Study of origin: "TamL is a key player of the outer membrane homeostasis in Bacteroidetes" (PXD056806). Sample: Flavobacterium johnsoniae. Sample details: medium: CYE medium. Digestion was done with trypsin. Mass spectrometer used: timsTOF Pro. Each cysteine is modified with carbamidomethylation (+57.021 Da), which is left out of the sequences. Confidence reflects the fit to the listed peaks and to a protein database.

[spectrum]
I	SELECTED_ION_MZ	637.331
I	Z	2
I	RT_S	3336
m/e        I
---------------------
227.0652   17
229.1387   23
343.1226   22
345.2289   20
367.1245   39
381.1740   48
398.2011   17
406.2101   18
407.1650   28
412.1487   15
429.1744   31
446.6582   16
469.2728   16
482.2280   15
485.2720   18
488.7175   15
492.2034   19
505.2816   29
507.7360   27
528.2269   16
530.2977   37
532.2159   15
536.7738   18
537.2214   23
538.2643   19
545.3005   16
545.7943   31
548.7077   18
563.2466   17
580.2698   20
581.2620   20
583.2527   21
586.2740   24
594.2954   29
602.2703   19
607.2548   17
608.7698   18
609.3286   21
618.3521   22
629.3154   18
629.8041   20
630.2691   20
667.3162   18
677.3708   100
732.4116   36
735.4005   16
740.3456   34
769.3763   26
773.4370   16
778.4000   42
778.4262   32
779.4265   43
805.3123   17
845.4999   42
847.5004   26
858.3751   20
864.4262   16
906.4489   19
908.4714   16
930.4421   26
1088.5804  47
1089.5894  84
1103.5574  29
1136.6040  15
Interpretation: NADQLNLVGMAK
Probability correct: 99%
Mods: none | Bond coverage: 6 of 11 | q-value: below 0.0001 | Neutral mass: 1272.647 Da
Fragment assignments:
- 406.2101: y4
- 505.2816: y5
- 618.3521: y6
- 732.4116: y7
- 845.4999: y8
- 1088.5804: y10
- 429.1744: b4
- 769.3763: b7
- 412.1487: b4-NH3